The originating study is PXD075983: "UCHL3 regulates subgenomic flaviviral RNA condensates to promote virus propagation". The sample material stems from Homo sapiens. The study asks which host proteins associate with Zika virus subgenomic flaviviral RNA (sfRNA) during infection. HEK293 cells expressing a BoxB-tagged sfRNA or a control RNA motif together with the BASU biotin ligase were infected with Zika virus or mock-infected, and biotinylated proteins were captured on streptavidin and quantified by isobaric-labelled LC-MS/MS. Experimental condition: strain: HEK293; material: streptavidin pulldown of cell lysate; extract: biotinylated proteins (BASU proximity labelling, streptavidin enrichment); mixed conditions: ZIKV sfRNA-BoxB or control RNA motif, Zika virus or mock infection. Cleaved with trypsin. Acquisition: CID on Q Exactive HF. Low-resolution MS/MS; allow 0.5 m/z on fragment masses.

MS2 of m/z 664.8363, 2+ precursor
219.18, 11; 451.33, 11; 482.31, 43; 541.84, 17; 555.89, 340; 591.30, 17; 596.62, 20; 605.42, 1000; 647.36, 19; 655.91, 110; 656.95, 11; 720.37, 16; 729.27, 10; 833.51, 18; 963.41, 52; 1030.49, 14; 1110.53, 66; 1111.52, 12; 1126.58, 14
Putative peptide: [TMTpro]-TNAENEFVT, 90%
Elemental formula: C51[13C]7H90N12[15N]2O21
Calculated mass: 1327.6581 Da
Mass error: -0.0 ppm
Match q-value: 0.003
From protein: Keratin, type II cytoskeletal 1 (KRT1, P04264)
Protein positions: 278-286
Observed mass: 1327.658 Da
Peptide ends: one end was not made by the enzyme
Residues whose order the peaks leave open: T1-E6, V8-T9
Interpreted peaks:
m/z 219.18: y2
m/z 482.31: b6^2
m/z 655.91: precursor-H2O^2
m/z 963.41: b6
m/z 1110.53: b7
m/z 1111.52: b7 isotope